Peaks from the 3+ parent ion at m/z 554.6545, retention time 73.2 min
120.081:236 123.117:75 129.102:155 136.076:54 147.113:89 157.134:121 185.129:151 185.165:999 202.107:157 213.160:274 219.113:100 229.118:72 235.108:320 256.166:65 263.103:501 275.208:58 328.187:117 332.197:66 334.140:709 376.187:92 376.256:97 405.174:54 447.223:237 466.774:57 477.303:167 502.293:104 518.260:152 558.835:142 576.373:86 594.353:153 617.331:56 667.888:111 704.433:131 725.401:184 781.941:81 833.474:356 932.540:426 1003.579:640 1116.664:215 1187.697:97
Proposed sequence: VLDFALAVEQVTTKK
Estimated probability: 99%
PTMs: none
Elemental formula: C76H128N18O23
Monoisotopic mass: 1660.9400 Da
Precursor error: +1.0 ppm
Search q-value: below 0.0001
Protein: ATP-citrate synthase (Esi_0175_0014, D7FN48)
Position in protein: 1004-1018
Neutral mass: 1660.942 Da
What each peak is: 147.113 y1 | 275.208 y2 | 376.256 y3 | 477.303 y4 | 576.373 y5 | 704.433 y6 | 833.474 y7 | 932.540 y8 | 466.774 y8(2+) | 1003.579 y9 | 502.293 y9(2+) | 1116.664 y10 | 558.835 y10(2+) | 1187.697 y11 | 594.353 y11(2+) | 667.888 y12(2+) | 725.401 y13(2+) | 781.941 y14(2+) | 213.160 b2 | 328.187 b3 | 129.102 y1-H2O | 185.165 a2 | 157.134 int. AL-CO | 185.129 int. AL | 219.113 int. FA | 229.118 int. LD | 235.108 int. DF-CO | 256.166 int. ALA | 263.103 int. DF | 332.197 int. FAL | 334.140 int. DFA | 376.187 int. LDF | 447.223 int. LDFA | 120.081 imm F

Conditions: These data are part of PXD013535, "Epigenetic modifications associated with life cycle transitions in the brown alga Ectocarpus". Taxonomy: Ectocarpus siliculosus. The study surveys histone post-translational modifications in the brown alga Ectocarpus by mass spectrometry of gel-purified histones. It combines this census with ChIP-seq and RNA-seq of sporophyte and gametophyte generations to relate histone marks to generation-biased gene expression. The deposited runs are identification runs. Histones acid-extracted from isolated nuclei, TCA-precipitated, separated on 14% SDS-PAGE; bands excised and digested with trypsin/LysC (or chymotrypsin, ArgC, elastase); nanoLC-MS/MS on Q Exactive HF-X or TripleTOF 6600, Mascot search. The protease used was trypsin. Instrument = Q Exactive HF-X; fragmentation = HCD.